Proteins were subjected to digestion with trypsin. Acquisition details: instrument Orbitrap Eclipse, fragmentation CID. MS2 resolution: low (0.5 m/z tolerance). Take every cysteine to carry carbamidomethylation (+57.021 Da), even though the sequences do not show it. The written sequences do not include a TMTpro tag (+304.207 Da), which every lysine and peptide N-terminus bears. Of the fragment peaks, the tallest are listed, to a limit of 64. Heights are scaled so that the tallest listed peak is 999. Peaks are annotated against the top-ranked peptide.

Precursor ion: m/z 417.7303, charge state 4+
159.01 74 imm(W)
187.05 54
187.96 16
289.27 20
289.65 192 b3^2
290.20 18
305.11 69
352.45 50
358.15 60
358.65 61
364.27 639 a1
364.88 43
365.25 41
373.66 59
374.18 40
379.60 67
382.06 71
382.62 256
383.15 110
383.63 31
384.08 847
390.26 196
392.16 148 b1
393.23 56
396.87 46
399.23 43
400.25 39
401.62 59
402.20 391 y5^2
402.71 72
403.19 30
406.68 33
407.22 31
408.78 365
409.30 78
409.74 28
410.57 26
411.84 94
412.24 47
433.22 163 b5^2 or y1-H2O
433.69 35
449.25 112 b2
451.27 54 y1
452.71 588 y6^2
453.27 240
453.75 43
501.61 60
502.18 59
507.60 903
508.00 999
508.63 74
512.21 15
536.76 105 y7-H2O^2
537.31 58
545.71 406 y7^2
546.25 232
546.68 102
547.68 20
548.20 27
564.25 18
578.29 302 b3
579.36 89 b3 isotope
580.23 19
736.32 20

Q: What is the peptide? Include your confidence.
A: SGEWTGHTGK
P(correct): 99%

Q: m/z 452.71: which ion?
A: m/z 452.71 = y6^2; the last 6 residues (TGHTGK), charge 2+.